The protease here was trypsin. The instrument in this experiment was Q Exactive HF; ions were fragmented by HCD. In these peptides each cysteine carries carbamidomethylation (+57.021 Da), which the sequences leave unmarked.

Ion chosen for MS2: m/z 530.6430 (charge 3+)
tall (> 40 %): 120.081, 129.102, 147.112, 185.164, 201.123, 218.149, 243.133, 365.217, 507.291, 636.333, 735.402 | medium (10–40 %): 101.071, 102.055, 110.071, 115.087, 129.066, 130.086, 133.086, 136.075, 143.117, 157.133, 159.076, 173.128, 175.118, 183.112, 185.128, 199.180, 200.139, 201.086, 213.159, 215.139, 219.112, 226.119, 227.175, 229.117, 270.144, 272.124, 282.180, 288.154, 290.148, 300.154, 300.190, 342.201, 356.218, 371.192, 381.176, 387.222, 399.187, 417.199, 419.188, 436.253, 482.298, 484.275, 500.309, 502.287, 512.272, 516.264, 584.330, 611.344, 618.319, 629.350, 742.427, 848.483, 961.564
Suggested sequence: LESSLVLLVEAAFAK [confident]
Modified residues: none | Monoisotopic mass: 1588.9076 Da | Mass error: -0.3 ppm | Neutral mass: 1588.907 Da | Residues whose order the peaks leave open: L1-E2, L5-V6
Peak labels:
147.11: y1
218.15: y2
365.22: y3
183.11: y3^2+
436.25: y4
507.29: y5
636.33: y6
735.40: y7
848.48: y8
961.56: y9
243.13: b2
417.20: b4
629.35: b6
742.43: b7
129.10: y1-H2O
130.09: y1-NH3
200.14: y2-H2O
201.12: y2-NH3
618.32: y6-H2O
399.19: b4-H2O
512.27: b5-H2O
611.34: b6-H2O
215.14: a2
185.16: int LV-CO
199.18: int LL-CO
201.09: int EA
213.16: int LV
219.11: int AF
227.18: int LL
229.12: int VE
270.14: int SSL-H2O
272.12: int EAA
282.18: int SLV-H2O
288.15: int SSL
290.15: int AAF
300.15: int VEA
300.19: int SLV
342.20: int LVE
371.19: int VEAA
387.22: int SSLV
419.19: int EAAF
102.06: imm. E
120.08: imm. F